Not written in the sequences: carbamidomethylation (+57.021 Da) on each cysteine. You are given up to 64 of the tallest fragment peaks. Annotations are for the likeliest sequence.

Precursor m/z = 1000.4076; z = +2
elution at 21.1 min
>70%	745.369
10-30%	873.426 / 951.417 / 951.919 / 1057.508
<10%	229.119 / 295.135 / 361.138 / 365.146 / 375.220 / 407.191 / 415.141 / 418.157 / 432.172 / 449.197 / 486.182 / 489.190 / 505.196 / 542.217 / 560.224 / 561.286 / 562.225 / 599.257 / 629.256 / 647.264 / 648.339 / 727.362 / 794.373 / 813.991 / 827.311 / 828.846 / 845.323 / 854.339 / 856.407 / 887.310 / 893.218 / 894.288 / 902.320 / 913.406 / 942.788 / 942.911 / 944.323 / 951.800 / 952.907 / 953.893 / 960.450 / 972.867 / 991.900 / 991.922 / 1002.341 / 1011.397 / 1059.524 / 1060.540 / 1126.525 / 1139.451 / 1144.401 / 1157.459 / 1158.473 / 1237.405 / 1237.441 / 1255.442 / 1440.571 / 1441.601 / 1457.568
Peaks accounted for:
y3 375.220
y5 561.286
y7 745.369
y8 873.426
y9 960.450
y10 1057.508
y13 1440.571
b5 432.172
b6 560.224
b7 647.264
b12 1255.442
y7-H2O 727.362
y8-NH3 856.407
y11-H3PO4 1126.525
b6-H2O 542.217
b7-H2O 629.256
b9-H3PO4 845.323
b12-H3PO4 1157.459
b12-H2O 1237.441
prec-H3PO4²⁺ 951.417
prec-NH3²⁺ 991.900
DI internal 229.119
DSSQ internal 418.157
PSDAD internal 486.182
prec-H3PO4²⁺ iso1 951.919
Possible peptides:
- AADSSQSES(ph)PSQPSDADIK (good)
PTMs: phosphorylation on S9
Precursor error: -2.4 ppm
Share of listed intensity explained: 68%
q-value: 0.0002
Protein match: Nuclear factor 1 A-type (NFIA, Q12857)
Residues: 185-203
Taxon: Homo sapiens
Order not shown by the fragments: A1-S5, E8-S9, P13-S14, D15-A16, D17-K19

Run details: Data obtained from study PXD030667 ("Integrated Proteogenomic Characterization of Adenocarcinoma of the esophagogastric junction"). The sample analysed here came from Homo sapiens. Enzymatic digestion was performed using trypsin. The measurements were made on autoflex.